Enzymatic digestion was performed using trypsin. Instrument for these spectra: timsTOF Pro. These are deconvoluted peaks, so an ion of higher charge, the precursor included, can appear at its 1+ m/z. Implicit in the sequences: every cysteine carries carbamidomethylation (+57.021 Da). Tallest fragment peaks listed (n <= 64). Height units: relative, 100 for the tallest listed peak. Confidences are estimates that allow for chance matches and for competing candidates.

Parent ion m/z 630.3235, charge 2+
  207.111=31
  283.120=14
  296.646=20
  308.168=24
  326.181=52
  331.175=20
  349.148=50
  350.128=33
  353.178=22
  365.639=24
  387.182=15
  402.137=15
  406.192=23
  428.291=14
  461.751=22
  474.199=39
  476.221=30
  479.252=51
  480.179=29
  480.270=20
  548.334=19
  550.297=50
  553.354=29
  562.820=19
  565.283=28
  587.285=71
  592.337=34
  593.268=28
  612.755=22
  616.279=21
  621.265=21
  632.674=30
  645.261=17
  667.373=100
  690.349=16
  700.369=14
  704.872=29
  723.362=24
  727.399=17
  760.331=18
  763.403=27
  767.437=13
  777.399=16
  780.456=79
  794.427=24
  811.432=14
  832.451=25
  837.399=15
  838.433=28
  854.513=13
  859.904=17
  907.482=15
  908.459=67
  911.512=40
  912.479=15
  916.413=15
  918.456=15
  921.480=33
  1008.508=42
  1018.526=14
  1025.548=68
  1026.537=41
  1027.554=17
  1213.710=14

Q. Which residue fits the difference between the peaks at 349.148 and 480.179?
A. Measured gap 131.031 versus residue mass 131.040: a match to methionine (M).

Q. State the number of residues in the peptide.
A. Length: 11 residues.

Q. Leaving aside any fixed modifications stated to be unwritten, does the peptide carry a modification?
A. No, none.

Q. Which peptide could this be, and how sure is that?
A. AYNMLDIIHAV, probability 0.99

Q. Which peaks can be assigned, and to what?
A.
| m/z | ion |
|---|---|
| 207.111 | a2 |
| 308.168 | y3-H2O |
| 326.181 | y3 |
| 349.148 | b3 |
| 474.199 | int NMLD |
| 480.179 | b4 |
| 593.268 | b5 |
| 667.373 | y6 |
| 780.456 | y7 |
| 911.512 | y8 |
| 1008.508 | y9-NH3 |
| 1025.548 | y9 |

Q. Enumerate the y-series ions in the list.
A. y3, y6, y7, y8 and y9.